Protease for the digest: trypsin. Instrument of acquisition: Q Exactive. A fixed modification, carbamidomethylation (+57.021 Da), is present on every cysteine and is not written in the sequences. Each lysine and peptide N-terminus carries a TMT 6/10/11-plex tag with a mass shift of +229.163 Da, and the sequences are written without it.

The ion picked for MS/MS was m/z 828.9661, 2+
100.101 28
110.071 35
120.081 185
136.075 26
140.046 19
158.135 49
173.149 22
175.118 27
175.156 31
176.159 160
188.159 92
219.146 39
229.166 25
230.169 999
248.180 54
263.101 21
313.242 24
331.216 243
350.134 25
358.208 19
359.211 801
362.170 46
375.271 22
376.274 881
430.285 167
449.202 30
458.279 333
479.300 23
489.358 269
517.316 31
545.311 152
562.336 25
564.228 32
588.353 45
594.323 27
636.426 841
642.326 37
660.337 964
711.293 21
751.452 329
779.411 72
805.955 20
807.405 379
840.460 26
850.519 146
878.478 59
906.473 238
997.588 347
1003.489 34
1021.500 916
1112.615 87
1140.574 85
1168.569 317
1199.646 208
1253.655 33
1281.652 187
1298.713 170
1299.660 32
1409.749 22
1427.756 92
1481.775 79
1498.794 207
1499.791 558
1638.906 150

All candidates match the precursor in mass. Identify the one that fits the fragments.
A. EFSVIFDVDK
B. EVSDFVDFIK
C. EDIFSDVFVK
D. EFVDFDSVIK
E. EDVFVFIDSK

Which one? B, EVSDFVDFIK.

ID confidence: very high, 99%
Assignments: 120.081 (imm F) | 230.169 (tag ion) | 263.101 (internal DF) | 331.216 (a1) | 350.134 (internal SDF) | 359.211 (b1) | 362.170 (internal DFV) | 376.274 (y1) | 430.285 (a2) | 449.202 (internal VSDF) | 458.279 (b2) | 489.358 (y2) | 517.316 (a3) | 545.311 (b3) | 636.426 (y3) | 642.326 (b4-H2O) | 660.337 (b4) | 751.452 (y4) | 779.411 (a5) | 807.405 (b5) | 850.519 (y5) | 878.478 (a6) | 906.473 (b6) | 997.588 (y6) | 1003.489 (b7-H2O) | 1021.500 (b7) | 1112.615 (y7) | 1140.574 (a8) | 1168.569 (b8) | 1199.646 (y8) | 1253.655 (a9) | 1281.652 (b9) | 1298.713 (y9)